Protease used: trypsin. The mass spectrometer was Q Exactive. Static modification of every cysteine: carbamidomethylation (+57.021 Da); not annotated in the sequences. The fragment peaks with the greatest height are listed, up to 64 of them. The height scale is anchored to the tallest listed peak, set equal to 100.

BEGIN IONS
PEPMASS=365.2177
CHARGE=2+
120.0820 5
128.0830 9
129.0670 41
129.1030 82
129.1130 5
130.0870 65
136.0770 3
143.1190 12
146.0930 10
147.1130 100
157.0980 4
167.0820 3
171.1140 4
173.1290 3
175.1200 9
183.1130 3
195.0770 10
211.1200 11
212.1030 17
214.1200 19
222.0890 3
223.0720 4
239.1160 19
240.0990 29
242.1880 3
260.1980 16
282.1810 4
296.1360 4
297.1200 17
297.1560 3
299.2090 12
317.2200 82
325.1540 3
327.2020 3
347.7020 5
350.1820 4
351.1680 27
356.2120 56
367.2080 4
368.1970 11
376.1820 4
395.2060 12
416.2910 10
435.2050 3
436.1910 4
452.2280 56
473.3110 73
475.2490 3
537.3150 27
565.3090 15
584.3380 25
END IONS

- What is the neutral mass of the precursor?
  Multiplying (m/z − 1.00728) by 2 gives a neutral mass of 728.421 Da.

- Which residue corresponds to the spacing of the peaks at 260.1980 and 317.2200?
  The separation is 57.0220, consistent with glycine (G) at residue mass 57.0215.

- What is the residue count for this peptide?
  Number of residues: 7.

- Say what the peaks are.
  147.11 = y1, 260.20 = y2, 317.22 = y3, 416.29 = y4, 473.31 = y5, 129.10 = y1-H2O, 130.09 = y1-NH3, 242.19 = y2-H2O, 299.21 = y3-H2O, 584.34 = y6-NH3, 239.12 = b2-H2O, 240.10 = b2-NH3, 296.14 = b3-H2O, 297.12 = b3-NH3, 395.21 = b4-H2O, 452.23 = b5-H2O, 565.31 = b6-H2O, 356.21 = parent-H2O²⁺, 143.12 = int. GL-CO, 157.10 = int. GV, 171.11 = int. GL, 214.12 = int. GVG, 327.20 = int. GVGL

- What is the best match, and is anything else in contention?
  1) QQGVGLK [99%]